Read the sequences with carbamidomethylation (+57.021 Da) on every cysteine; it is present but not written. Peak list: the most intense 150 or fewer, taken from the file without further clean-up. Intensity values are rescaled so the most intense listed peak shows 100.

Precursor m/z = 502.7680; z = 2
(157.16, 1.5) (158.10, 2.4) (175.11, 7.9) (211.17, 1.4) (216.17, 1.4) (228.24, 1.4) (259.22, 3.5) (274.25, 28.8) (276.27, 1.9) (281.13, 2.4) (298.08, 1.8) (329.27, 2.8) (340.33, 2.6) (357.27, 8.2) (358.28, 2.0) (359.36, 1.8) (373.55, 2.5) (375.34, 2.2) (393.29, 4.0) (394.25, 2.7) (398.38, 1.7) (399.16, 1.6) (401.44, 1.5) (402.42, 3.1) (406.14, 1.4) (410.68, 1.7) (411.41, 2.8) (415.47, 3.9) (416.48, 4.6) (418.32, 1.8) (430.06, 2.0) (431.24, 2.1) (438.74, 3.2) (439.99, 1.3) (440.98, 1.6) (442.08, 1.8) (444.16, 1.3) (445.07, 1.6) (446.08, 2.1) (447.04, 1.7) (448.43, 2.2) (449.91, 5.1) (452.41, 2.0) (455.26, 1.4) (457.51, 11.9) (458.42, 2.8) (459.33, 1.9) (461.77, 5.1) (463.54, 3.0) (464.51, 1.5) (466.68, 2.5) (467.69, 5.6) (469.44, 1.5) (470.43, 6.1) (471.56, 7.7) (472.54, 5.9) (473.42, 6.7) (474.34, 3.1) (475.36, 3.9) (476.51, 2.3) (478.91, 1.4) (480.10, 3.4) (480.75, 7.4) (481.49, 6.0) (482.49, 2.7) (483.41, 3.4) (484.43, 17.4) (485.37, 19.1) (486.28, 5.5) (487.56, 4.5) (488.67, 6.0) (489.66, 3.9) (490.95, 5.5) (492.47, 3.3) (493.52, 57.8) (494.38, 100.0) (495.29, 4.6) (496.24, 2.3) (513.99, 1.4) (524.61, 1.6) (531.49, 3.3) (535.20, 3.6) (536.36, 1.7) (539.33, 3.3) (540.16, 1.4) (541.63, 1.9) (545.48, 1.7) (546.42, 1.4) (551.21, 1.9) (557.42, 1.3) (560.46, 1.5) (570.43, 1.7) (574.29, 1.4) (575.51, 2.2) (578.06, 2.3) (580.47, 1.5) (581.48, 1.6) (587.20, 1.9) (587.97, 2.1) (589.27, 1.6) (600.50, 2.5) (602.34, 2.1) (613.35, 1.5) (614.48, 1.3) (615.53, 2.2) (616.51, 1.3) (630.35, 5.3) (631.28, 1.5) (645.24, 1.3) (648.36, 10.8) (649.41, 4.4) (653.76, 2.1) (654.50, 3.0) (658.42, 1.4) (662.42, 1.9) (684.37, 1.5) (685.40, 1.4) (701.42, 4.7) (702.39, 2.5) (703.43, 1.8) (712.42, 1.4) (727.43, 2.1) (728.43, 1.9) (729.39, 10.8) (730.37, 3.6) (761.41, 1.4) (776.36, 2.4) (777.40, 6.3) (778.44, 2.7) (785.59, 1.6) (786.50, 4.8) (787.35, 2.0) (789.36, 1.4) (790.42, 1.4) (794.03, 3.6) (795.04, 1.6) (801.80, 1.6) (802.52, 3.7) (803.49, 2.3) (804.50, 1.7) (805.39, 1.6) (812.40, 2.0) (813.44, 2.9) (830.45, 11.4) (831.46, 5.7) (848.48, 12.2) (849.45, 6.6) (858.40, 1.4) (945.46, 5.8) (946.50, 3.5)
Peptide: RAELCVTR, 99%
Modifications: only the fixed ones
Precursor error: -1.8 ppm
Share of listed intensity explained: 24%
Cleavages seen: 7 of 7
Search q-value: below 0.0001
Explained peaks: 158.10 [y1-NH3]; 175.11 [y1]; 329.27 [a3]; 357.27 [b3 or y3-H2O]; 375.34 [y3]; 493.52 [parent-H2O++]; 535.20 [y4]; 536.36 [y4 13C]; 648.36 [y5]; 649.41 [y5 13C]; 729.39 [b6]; 730.37 [b6 13C]; 777.40 [y6]; 778.44 [y6 13C]; 813.44 [b7-NH3]; 830.45 [b7]; 848.48 [y7]; 849.45 [y7 13C]

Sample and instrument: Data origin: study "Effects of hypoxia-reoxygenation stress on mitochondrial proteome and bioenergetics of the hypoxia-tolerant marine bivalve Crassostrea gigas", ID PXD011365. Sample source (organism): Magallana gigas. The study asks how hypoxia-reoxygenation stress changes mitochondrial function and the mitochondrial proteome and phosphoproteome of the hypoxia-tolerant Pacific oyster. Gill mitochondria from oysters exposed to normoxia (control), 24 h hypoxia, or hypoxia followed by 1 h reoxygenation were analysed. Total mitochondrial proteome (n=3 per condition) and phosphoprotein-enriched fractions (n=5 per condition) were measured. Experimental condition: material: gill mitochondria; extract: phosphoprotein-enriched mitochondrial proteins. Proteolytic enzyme: trypsin. The fragment scans are low resolution (about ±0.5 m/z).